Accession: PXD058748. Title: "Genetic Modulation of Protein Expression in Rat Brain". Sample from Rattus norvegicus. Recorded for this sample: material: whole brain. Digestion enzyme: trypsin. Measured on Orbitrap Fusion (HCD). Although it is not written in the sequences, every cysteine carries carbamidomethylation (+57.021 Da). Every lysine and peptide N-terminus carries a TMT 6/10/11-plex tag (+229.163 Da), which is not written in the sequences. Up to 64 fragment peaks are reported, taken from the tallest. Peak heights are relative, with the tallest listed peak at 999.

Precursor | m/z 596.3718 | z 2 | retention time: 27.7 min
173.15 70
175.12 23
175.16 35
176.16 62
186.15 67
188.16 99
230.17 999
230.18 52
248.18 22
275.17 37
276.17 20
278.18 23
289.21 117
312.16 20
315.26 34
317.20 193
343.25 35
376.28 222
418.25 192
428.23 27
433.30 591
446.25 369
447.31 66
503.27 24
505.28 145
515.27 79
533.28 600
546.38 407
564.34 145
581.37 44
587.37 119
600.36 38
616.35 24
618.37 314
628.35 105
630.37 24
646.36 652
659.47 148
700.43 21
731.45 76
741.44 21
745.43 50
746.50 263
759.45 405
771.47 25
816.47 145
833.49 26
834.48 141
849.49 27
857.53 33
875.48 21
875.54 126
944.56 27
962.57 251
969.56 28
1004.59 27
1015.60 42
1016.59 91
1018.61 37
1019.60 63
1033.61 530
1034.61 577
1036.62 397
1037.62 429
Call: SESLLGK, probability 0.99
Modifications: only the fixed ones | Formula: C47[13C]8H96N10[15N]2O16 | Precursor mass error: +1.2 ppm | Matched intensity: 63% | Bond coverage: 6 of 6 | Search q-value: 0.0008 | From protein: Reticulon-3 (Rtn3, Q6RJR6) | Order not fixed by the main ion series: none
Interpreted peaks:
173.15 70 unassigned
175.12 23 unassigned
175.16 35 unassigned
176.16 62 unassigned
186.15 67 unassigned
188.16 99 unassigned
230.17 999 cleaved tag
230.18 52 unassigned
248.18 22 unassigned
275.17 37 unassigned
276.17 20 unassigned
278.18 23 unassigned
289.21 117 a1
312.16 20 unassigned
315.26 34 unassigned
317.20 193 b1
343.25 35 unassigned
376.28 222 y1
418.25 192 a2
428.23 27 b2-H2O
433.30 591 y2
446.25 369 b2
447.31 66 unassigned
503.27 24 unassigned
505.28 145 a3
515.27 79 b3-H2O
533.28 600 b3
546.38 407 y3
564.34 145 unassigned
581.37 44 unassigned
587.37 119 precursor-H2O²⁺
600.36 38 unassigned
616.35 24 unassigned
618.37 314 a4
628.35 105 b4-H2O
630.37 24 unassigned
646.36 652 b4
659.47 148 y4
700.43 21 unassigned
731.45 76 a5
741.44 21 b5-H2O
745.43 50 unassigned
746.50 263 y5
759.45 405 b5
771.47 25 unassigned
816.47 145 b6
833.49 26 unassigned
834.48 141 unassigned
849.49 27 unassigned
857.53 33 y6-H2O
875.48 21 unassigned
875.54 126 y6
944.56 27 unassigned
962.57 251 unassigned
969.56 28 unassigned
1004.59 27 unassigned
1015.60 42 unassigned
1016.59 91 unassigned
1018.61 37 unassigned
1019.60 63 unassigned
1033.61 530 unassigned
1034.61 577 unassigned
1036.62 397 unassigned
1037.62 429 unassigned